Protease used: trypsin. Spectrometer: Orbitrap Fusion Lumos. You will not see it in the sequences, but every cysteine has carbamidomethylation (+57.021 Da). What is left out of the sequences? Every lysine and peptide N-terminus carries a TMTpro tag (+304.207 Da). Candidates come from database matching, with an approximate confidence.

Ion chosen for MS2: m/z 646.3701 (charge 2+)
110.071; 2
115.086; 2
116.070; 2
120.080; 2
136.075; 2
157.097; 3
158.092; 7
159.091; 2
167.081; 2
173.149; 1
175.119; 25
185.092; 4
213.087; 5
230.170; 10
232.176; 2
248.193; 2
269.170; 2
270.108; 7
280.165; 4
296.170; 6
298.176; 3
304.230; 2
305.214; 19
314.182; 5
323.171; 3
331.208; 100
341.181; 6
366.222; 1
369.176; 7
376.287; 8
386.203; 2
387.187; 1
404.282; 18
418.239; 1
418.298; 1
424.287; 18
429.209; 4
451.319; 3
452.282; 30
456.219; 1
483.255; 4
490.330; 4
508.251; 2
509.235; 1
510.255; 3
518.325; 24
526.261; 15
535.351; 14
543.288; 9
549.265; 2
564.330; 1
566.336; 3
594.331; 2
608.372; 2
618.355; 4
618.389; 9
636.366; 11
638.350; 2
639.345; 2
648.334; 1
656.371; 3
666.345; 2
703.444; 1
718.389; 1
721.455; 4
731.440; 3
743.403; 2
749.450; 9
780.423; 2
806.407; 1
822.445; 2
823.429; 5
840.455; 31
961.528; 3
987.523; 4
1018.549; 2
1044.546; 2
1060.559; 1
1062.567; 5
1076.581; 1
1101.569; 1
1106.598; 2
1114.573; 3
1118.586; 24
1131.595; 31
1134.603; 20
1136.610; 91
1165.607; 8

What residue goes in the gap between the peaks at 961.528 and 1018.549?
The spacing comes out at 57.021. That corresponds to glycine (G), residue mass 57.021.

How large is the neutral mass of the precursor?
Evaluating 2 × (m/z − 1.00728) gives 1290.726 Da.

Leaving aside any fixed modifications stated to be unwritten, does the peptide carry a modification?
No, none.

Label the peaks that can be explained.
- Imm-F, 120.080
- internal-GV, 157.097
- y1-NH3, 158.092
- internal-PS-H2O, 167.081
- y1, 175.119
- internal-PS, 185.092
- internal-PD, 213.087
- internal-PDG, 270.108
- internal-PSL-H2O, 280.165
- internal-PSL, 298.176
- tag ion, 305.214
- y3-NH3, 314.182
- y3, 331.208
- internal-PDGV, 369.176
- a1, 424.287
- y4-NH3, 429.209
- b1, 452.282
- internal-PSLPD, 510.255
- y5-NH3, 526.261
- y5, 543.288
- a3, 608.372
- b3-H2O, 618.355
- b3, 636.366
- y6-NH3, 639.345
- y6, 656.371
- a4, 721.455
- b4-H2O, 731.440
- y7, 743.403
- b4, 749.450
- y8-H2O, 822.445
- y8-NH3, 823.429
- y8, 840.455
- b6, 961.528
- b7, 1018.549

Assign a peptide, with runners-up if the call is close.
1) FPSLPDGVR, probability 0.99